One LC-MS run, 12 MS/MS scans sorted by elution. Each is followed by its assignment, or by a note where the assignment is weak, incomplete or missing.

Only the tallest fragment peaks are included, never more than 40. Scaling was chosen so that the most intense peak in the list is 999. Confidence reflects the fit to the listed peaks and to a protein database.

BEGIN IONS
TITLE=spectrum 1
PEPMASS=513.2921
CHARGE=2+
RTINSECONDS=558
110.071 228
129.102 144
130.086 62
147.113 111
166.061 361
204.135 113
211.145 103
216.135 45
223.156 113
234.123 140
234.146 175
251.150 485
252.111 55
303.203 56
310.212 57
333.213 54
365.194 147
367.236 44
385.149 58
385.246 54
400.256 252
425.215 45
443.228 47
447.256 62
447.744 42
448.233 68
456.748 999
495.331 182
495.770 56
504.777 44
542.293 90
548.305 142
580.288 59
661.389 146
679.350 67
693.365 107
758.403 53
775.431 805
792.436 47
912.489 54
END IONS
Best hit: IHLGSGQVSK
Confidence in the match: 0.99
Protein: Conserved protein, with weak BamHI domain (Celly_2096, F0REE2)
Residues: 1597-1606
Peptide ends: one end was not made by the enzyme
Annotated peaks: 110.071 (imm. H) | 129.102 (y1-H2O) | 130.086 (y1-NH3) | 147.113 (y1) | 216.135 (y2-H2O) | 223.156 (a2) | 234.146 (y2) | 251.150 (b2) | 333.213 (y3) | 447.744 (y9-H2O 2+) | 448.233 (y9-NH3 2+) | 456.748 (y9 2+) | 504.777 (prec-NH3 2+) | 693.365 (b7) | 758.403 (y8-NH3) | 775.431 (y8) | 792.436 (b8) | 912.489 (y9)

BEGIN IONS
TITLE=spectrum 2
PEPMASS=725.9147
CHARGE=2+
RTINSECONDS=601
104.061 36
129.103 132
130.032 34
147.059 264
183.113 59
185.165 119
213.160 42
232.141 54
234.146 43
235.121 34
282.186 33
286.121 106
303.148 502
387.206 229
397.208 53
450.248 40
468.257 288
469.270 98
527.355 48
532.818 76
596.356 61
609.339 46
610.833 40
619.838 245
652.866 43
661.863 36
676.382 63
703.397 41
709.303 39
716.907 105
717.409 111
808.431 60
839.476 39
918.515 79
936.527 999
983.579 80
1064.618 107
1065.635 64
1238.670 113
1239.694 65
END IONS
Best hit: VIC[+71.0371]KPGSVKPHSK
Confidence in the match: 0.90
Protein: Elongation factor Tu (tuf, F0RA37)
Residues: 293-305
Annotated peaks: 129.103 (y1-H2O) | 185.165 (a2) | 213.160 (b2) | 234.146 (y2) | 235.121 (PH internal) | 303.148 (C[+71.0371]K internal) | 387.206 (b3) | 450.248 (y4-H2O) | 468.257 (y4) | 532.818 (y10 2+) | 596.356 (y5) | 609.339 (b11 2+) | 610.833 (y11-H2O 2+) | 619.838 (y11 2+) | 652.866 (b12 2+) | 676.382 (y12 2+) | 716.907 (prec-H2O 2+) | 717.409 (prec-NH3 2+) | 839.476 (y8) | 918.515 (y9-H2O) | 936.527 (y9) | 983.579 (b9) | 1064.618 (y10) | 1238.670 (y11)

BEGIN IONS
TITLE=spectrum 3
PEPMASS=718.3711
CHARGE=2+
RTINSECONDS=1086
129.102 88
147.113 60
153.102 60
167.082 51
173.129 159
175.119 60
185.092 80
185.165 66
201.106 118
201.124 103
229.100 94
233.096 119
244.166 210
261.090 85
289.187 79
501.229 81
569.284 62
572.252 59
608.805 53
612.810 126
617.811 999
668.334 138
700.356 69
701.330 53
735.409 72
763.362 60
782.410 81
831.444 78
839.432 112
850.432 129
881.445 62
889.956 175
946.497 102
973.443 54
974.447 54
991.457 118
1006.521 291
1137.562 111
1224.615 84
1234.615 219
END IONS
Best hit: VTPMGVDYAKEPK isolated at M+1
Confidence in the match: 0.99
Protein: DNA helicase RecQ (Celly_0030, F0RFC3)
Residues: 497-509
Annotated peaks: 129.102 (y1-H2O) | 147.113 (y1) | 173.129 (a2) | 201.106 (PM-CO internal) | 201.124 (b2) | 229.100 (PM internal) | 244.166 (y2) | 569.284 (y10 2+) | 608.805 (y11-H2O 2+) | 617.811 (y11 2+) | 668.334 (y12 2+) | 735.409 (y6) | 850.432 (y7) | 1006.521 (y9) | 1137.562 (y10) | 1234.615 (y11)

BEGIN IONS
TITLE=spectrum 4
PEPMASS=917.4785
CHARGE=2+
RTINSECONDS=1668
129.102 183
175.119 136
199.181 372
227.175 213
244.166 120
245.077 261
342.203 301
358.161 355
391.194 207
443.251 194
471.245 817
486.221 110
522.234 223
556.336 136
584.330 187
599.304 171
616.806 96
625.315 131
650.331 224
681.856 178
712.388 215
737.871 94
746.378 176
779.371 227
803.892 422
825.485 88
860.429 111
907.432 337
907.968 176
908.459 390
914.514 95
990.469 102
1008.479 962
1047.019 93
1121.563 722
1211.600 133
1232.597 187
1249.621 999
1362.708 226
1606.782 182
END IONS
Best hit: LIDEIQLTQEKMSER isolated at M+1
Confidence in the match: 0.99
Protein: ParB-like partition protein (Celly_0248, F0RH45)
Residues: 148-162
Annotated peaks: 175.119 (y1) | 199.181 (a2) | 227.175 (b2) | 245.077 (DE internal) | 342.203 (b3) | 358.161 (IDE internal) | 391.194 (y3) | 443.251 (a4) | 471.245 (b4) | 486.221 (DEIQ internal) | 522.234 (y4) | 556.336 (a5) | 584.330 (b5) | 616.806 (y10-NH3 2+) | 625.315 (y10 2+) | 650.331 (y5) | 681.856 (y11 2+) | 712.388 (b6) | 737.871 (y12-NH3 2+) | 746.378 (y12 2+) | 779.371 (y6) | 803.892 (y13 2+) | 860.429 (y14 2+) | 907.432 (y7) | 907.968 (prec-H2O 2+) | 908.459 (prec-NH3 2+) | 990.469 (y8-H2O) | 1008.479 (y8) | 1121.563 (y9) | 1232.597 (y10-NH3) | 1249.621 (y10) | 1362.708 (y11) | 1606.782 (y13)

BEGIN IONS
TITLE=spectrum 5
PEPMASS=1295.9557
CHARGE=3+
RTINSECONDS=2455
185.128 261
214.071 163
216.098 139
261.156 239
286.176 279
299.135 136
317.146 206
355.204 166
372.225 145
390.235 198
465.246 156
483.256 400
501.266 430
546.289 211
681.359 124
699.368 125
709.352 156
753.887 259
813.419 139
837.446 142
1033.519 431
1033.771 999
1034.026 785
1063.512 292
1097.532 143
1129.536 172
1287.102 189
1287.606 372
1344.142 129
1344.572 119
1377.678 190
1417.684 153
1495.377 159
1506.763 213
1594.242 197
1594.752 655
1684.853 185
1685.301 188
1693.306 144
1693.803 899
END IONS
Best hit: LATSQPTPQEFIGTNDTFGESGTPAQLMEKYGLDNK
Confidence in the match: 0.90
Protein: 1-deoxy-D-xylulose-5-phosphate synthase (Celly_0399, F0RIA8)
Residues: 269-304
Peptide ends: one end was not made by the enzyme
Annotated peaks: 185.128 (b2) | 261.156 (y2) | 286.176 (b3) | 299.135 (TSQ-H2O internal) | 317.146 (TSQ internal) | 483.256 (b5-H2O) | 501.266 (b5) | 546.289 (y5) | 681.359 (b7-H2O) | 699.368 (b7) | 709.352 (y6) | 753.887 (y13 2+) | 837.446 (y7) | 1097.532 (y9) | 1287.102 (y24 2+) | 1287.606 (y24 2+ 13C) | 1506.763 (y13) | 1594.242 (y29 2+) | 1594.752 (y29 2+ 13C) | 1693.306 (y31 2+)

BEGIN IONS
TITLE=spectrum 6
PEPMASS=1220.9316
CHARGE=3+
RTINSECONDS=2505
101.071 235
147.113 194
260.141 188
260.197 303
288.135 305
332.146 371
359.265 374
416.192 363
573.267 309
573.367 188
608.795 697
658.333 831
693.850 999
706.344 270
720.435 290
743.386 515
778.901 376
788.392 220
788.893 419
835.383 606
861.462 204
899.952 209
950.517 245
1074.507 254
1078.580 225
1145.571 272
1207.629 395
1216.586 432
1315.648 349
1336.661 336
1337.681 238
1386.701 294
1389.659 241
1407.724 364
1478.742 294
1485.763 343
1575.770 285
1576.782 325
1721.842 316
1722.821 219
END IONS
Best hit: TWQLQVQASDDFNYQFLPSTNVTDFGPGNNKK isolated at M+1
Confidence in the match: 0.55
Annotated peaks: 101.071 (imm. Q) | 147.113 (y1) | 260.141 (a2) | 288.135 (b2) | 416.192 (b3) | 788.392 (y15 2+) | 788.893 (y15 2+ 13C) | 861.462 (y8) | 1478.742 (y14) | 1575.770 (y15) | 1576.782 (y15 13C)

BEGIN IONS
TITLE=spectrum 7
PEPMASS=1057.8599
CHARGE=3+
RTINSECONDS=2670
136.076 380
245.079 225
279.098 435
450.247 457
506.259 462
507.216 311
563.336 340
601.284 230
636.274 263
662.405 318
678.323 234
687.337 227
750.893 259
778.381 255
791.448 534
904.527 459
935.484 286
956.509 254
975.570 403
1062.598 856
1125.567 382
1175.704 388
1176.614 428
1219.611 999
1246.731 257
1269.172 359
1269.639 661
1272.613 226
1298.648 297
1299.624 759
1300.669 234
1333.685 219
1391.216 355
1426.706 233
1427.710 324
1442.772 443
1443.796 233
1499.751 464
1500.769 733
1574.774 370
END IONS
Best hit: VIYHDTQ[+0.9840]VDEATVTVPFFDGQTVSFNLK
Confidence in the match: 0.30
Could also be: VIYHDTQVDEATVTVPFFDGQTVSFNLK isolated at M+1, probability 0.25
Annotated peaks (best match): 136.076 (imm. Y) | 601.284 (b10 2+) | 778.381 (b14-H2O 2+) | 1272.613 (y23 2+) | 1499.751 (y13)

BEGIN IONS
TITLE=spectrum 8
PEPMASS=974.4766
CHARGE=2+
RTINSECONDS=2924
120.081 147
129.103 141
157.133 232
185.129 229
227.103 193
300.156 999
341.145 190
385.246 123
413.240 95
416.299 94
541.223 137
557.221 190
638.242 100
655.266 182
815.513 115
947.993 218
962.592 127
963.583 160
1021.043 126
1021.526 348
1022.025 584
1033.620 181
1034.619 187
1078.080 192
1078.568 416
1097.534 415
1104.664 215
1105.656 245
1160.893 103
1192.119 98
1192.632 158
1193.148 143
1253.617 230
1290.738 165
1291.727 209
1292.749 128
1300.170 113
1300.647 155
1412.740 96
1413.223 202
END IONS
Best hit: YGSATDVGVPDFIEFMAK isolated at M+1
Confidence in the match: 0.60
Annotated peaks: 120.081 (imm. F) | 129.103 (y1-H2O) | 1097.534 (y9) | 1253.617 (y11)

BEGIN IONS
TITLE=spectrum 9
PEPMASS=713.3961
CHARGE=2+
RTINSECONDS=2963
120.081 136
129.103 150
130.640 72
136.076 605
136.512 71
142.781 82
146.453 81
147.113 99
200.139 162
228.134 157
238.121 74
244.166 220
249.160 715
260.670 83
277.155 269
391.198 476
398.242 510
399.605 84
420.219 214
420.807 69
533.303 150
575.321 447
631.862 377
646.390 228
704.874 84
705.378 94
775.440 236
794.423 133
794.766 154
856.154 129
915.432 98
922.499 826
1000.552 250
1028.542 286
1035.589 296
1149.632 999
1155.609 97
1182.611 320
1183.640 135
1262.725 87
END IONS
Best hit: no reliable match

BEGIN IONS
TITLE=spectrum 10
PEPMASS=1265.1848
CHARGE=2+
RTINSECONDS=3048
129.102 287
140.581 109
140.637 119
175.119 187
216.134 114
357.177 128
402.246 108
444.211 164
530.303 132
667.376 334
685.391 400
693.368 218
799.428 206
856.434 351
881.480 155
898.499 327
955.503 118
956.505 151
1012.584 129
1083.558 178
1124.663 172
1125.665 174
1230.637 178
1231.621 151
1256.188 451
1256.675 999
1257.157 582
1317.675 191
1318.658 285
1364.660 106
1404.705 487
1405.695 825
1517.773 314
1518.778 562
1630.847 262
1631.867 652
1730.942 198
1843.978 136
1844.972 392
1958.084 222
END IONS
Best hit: ELNSKLNVLLSSFQVYYQNLR isolated at M+1
Confidence in the match: 0.99
Protein: Ferritin Dps family protein (Celly_2509, F0RI45)
Residues: 15-35
Annotated peaks: 175.119 (y1) | 216.134 (SK internal) | 357.177 (b3) | 402.246 (y3) | 444.211 (b4) | 530.303 (y4) | 667.376 (b6-H2O) | 685.391 (b6) | 693.368 (y5) | 799.428 (b7) | 856.434 (y6) | 881.480 (b8-NH3) | 898.499 (b8) | 955.503 (y7) | 956.505 (y7 13C) | 1083.558 (y8) | 1124.663 (b10) | 1125.665 (b10 13C) | 1230.637 (y9) | 1256.188 (prec-NH3 2+) | 1317.675 (y10) | 1404.705 (y11) | 1517.773 (y12) | 1518.778 (y12 13C) | 1630.847 (y13) | 1843.978 (y15) | 1844.972 (y15 13C)

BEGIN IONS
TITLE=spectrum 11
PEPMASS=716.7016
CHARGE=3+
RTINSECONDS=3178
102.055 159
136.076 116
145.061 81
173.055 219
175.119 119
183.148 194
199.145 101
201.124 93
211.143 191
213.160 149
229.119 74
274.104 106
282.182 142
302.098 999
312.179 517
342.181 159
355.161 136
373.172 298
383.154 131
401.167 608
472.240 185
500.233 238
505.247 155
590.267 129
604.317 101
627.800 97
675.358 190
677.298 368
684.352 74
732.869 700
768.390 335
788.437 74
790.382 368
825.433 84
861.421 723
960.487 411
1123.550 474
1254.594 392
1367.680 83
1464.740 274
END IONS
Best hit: N[+0.9840]GEVVIAPIMYVALSYDHR
Confidence in the match: 0.98
Protein: Dihydrolipoyllysine-residue succinyltransferase component of 2-oxoglutarate dehydrogenase complex (Celly_1821, F0RC10)
Residues: 352-370
Annotated peaks: 102.055 (imm. E) | 136.076 (imm. Y) | 145.061 (a2) | 173.055 (b2) | 175.119 (y1) | 183.148 (PI-CO internal) | 199.145 (VV internal) | 201.124 (LS internal) | 211.143 (PI internal) | 213.160 (VI internal) | 229.119 (EV internal) | 274.104 (a3) | 282.182 (IAP internal) | 302.098 (b3) | 312.179 (y2) | 373.172 (a4) | 383.154 (b4-H2O) | 401.167 (b4) | 472.240 (y8-NH3 2+) | 500.233 (b5) | 505.247 (PIMY internal) | 590.267 (y4) | 604.317 (PIMYV internal) | 627.800 (y10 2+) | 675.358 (PIMYVA internal) | 677.298 (y5) | 684.352 (b7) | 732.869 (y12 2+) | 768.390 (y13 2+) | 790.382 (y6) | 861.421 (y7) | 960.487 (y8) | 1123.550 (y9) | 1254.594 (y10) | 1367.680 (y11) | 1464.740 (y12)

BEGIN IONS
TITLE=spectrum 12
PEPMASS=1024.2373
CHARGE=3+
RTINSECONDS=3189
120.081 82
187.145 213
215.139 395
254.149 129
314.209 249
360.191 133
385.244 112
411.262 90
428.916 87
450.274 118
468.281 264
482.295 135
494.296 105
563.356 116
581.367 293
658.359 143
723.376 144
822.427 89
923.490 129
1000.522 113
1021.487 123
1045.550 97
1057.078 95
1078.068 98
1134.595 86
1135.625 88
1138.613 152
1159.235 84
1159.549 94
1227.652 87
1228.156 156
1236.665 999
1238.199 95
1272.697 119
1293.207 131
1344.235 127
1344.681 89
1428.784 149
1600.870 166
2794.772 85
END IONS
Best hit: TLVATLPVYLNALTGN[+0.9840]GVHLVTVNDYLAK
Confidence in the match: 0.80
Could also be: TLVATLPVYLN[+0.9840]ALTGNGVHLVTVNDYLAK, probability 0.15
Protein: Protein translocase subunit SecA (secA, F0RFD6)
Residues: 199-227
Annotated peaks (best match): 187.145 (a2) | 215.139 (b2) | 314.209 (b3) | 360.191 (PVY internal) | 385.244 (b4) | 411.262 (TLPV internal) | 468.281 (b5-H2O) | 494.296 (y4) | 581.367 (b6-H2O) | 658.359 (PVYLNA internal) | 723.376 (y6) | 822.427 (y7) | 923.490 (y8) | 1000.522 (y19 2+) | 1057.078 (y20 2+) | 1135.625 (y10) | 1138.613 (y21 2+) | 1227.652 (y23-H2O 2+) | 1228.156 (y23-NH3 2+) | 1236.665 (y23 2+) | 1272.697 (y11) | 1293.207 (y24 2+) | 1428.784 (y13)

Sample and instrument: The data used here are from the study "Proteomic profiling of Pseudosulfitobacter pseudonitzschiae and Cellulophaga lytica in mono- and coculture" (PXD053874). The study's record names Cellulophaga lytica and Pseudosulfitobacter pseudonitzschiae. The sample: material: cells from agar colonies; medium: RMAR agar (1.2% agar). Protein cleavage by trypsin. Instrument: Orbitrap Exploris 480, HCD.